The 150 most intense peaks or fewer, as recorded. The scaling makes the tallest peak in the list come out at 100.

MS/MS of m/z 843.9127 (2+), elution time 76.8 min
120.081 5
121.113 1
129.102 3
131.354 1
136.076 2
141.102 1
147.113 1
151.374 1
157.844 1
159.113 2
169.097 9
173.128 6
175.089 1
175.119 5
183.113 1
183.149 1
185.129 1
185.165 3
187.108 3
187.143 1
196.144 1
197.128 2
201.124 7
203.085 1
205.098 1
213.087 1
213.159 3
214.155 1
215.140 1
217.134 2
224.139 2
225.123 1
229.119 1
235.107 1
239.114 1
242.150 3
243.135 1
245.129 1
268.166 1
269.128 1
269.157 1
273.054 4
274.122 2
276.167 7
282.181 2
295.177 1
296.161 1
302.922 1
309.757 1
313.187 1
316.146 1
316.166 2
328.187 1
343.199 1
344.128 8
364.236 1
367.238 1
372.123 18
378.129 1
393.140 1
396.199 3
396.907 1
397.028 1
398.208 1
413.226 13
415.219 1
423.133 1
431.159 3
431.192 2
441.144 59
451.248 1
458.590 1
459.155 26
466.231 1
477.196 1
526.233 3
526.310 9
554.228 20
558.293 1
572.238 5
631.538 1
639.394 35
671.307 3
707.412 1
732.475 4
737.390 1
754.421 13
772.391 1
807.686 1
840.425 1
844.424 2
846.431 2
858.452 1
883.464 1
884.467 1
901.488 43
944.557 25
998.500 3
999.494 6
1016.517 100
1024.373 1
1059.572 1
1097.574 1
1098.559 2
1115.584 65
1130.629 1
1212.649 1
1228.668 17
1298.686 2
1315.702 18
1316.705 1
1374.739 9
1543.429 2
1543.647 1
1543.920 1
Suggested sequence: C(pyrocam)EVSLVDFDLLHTR
Reliability: medium, 75%
Also possible: none
Interpreted peaks:
* 1016.517 = y8
* 1115.584 = y9
* 441.144 = b4-H2O
* 901.488 = y7
* 639.394 = y5
* 459.155 = b4
* 554.228 = b5-H2O
* 372.123 = b3
* 1315.702 = y11
* 1228.668 = y10
* 754.421 = y6
* 413.226 = y3
* 526.310 = y4
* 169.097 = int. VS-H2O
* 344.128 = a3
* 276.167 = y2
* 201.124 = int. SL
* 173.128 = int. SL-CO
* 999.494 = y8-NH3
* 572.238 = b5
* 175.119 = y1
* 120.081 = imm(F)
* 273.054 = b2
* 396.199 = y3-NH3
* 998.500 = y8-H2O
* 187.108 = int. VS
* 431.159 = a4
* 185.165 = int. LV-CO
* 213.159 = int. LV
* 671.307 = b6
* 159.113 = int. VS-CO
* 1098.559 = y9-NH3
* 1298.686 = y11-NH3
* 378.129 = int. DFD
* 1097.574 = y9-H2O
* 737.390 = y6-NH3
* 183.113 = int. SL-H2O
* 229.119 = int. EV
* 558.293 = y9^2+
* 328.187 = int. LVD
* 415.219 = int. SLVD
* 451.248 = y7^2+
* 364.236 = int. LLH
* 477.196 = int. VDFD
* 239.114 = int. HT
* 1316.705 = y11 13C

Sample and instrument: The digesting enzyme was trypsin. Instrument used: Q Exactive.